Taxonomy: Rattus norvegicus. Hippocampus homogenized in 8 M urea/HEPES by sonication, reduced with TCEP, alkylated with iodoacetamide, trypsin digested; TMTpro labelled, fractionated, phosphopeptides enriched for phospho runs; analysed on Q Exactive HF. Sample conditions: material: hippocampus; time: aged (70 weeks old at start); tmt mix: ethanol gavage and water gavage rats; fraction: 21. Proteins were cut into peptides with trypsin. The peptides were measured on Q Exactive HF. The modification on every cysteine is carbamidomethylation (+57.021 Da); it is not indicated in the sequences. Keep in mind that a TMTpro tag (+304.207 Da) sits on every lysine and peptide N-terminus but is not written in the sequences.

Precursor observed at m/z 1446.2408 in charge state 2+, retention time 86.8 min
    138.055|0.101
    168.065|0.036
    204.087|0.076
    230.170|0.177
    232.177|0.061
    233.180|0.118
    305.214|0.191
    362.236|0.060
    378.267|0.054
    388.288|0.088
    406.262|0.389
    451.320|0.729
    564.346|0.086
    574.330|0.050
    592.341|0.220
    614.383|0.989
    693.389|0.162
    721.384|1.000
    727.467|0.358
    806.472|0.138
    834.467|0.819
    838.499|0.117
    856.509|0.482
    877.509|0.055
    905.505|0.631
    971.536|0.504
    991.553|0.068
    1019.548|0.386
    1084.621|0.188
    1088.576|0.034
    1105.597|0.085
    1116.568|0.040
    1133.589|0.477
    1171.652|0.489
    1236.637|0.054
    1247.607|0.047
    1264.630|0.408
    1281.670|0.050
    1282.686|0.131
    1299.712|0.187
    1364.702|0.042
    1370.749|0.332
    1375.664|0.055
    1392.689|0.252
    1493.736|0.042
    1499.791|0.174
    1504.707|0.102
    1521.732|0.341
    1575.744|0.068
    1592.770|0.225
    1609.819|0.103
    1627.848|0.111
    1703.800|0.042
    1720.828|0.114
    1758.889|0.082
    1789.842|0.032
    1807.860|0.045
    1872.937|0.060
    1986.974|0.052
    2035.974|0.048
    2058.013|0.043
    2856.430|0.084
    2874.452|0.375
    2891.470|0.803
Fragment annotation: y1 +K at 451.32, y2 +Y at 614.38, y3 +I at 727.47, y4 +E at 856.51, y5 +D at 971.54, y6 +I at 1084.62, y7 +S at 1171.65, y8 +Q at 1299.71, y9 +A at 1370.75, y10 +E at 1499.79, y11 +Q at 1627.85, y12 +M at 1758.89, y13 +N at 1872.94, y14 +N at 1986.97, y15 +A at 2058.01, b1 +T at 406.26, b2 +W at 592.34, b3 +E at 721.38, b4 +L at 834.47, b5 +A at 905.51, b6 +N at 1019.55, b7 +N at 1133.59, b8 +M at 1264.63, b9 +Q at 1392.69, b10 +E at 1521.73, b11 +A at 1592.77, b12 +Q at 1720.83, b13 +S at 1807.86, b15 +ID at 2035.97, y4-H2O at 838.50, y8-NH3 at 1282.69, b2-H2O at 574.33, b7-NH3 at 1116.57, b8-NH3 at 1247.61, b9-NH3 at 1375.66, b10-NH3 at 1504.71, b11-NH3 at 1575.74, b12-NH3 at 1703.80, b13-H2O at 1789.84, a1 at 378.27, a2 at 564.35, a3 at 693.39, a4 at 806.47, a5 at 877.51, a6 at 991.55, a7 at 1105.60, a8 at 1236.64, a9 at 1364.70, a10 at 1493.74, precursor at 2891.47, cleaved tag at 305.21
Peptide: TWELANNMQEAQSIDEIYK
Reliability: confident
Modified residues: only the fixed ones; Mass error: +0.1 ppm; Species: Rattus norvegicus; Observed mass: 2890.467 Da; Stretches of unproven order: none